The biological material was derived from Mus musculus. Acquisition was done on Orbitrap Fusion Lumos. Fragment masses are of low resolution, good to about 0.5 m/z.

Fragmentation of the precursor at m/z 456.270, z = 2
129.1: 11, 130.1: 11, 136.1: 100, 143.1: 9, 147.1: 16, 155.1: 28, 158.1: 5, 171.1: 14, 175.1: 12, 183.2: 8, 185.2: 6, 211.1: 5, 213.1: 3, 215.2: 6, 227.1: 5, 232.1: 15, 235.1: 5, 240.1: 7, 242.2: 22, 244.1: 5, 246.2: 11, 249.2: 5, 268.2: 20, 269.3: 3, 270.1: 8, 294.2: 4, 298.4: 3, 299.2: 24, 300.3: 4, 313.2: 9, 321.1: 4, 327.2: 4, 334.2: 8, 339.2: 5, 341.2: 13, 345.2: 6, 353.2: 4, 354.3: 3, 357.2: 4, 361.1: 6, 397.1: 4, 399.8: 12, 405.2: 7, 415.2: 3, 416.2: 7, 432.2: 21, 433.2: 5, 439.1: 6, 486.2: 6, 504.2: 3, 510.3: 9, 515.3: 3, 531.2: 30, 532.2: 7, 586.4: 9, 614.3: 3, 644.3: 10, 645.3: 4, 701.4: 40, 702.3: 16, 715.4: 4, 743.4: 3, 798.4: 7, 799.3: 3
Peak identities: 175.1 y1, 232.1 y2, 345.2 y3, 515.3 y4, 644.3 y5, 701.4 y6, 798.4 y7, 399.8 y7++, 211.1 b2, 268.2 b3, 158.1 y1-NH3, 215.2 y2-NH3, 327.2 y3-H2O, 183.2 a2, 240.1 a3, 645.3 y5 isotope, 702.3 y6 isotope, 799.3 y7 isotope
Plausible peptides: {"LPGEK(+42.01)LGR": "very high, 99%"}
Chemical formula: C40H70N12O12
Theoretical neutral mass: 910.5236 Da
Matched intensity: 28%
Observed mass: 910.525 Da
Residues the ladder does not order: none